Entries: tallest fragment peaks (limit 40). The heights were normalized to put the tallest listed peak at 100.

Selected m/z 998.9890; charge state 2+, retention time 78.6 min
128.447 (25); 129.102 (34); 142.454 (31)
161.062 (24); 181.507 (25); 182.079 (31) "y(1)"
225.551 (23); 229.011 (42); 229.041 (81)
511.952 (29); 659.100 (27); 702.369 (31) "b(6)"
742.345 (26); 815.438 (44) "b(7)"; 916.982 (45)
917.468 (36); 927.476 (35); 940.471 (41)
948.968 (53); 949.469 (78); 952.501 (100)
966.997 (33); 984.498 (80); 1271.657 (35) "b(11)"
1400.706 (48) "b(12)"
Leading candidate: KELTTEIDNNIEQISSY
ID confidence: 0.90
Calculated monoisotopic mass: 1995.9637 Da
Share of listed intensity explained: 18%
Bonds covered: 5 of 16
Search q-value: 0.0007
Protein: Keratin, type I cytoskeletal 10 (KRT10, P13645)
Position in protein: 345-361
Precursor neutral mass: 1995.963 Da
Order taken from the database: K1-E6, D8-I11, Q13-S16

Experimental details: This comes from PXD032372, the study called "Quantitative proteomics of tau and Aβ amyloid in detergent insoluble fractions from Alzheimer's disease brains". The sample material stems from Homo sapiens. Sample conditions: material: frontal cortex; clinical group: Alzheimer's disease. Protease used: Lys-N. The fragmentation method was HCD, and the measurements were made on Orbitrap Eclipse.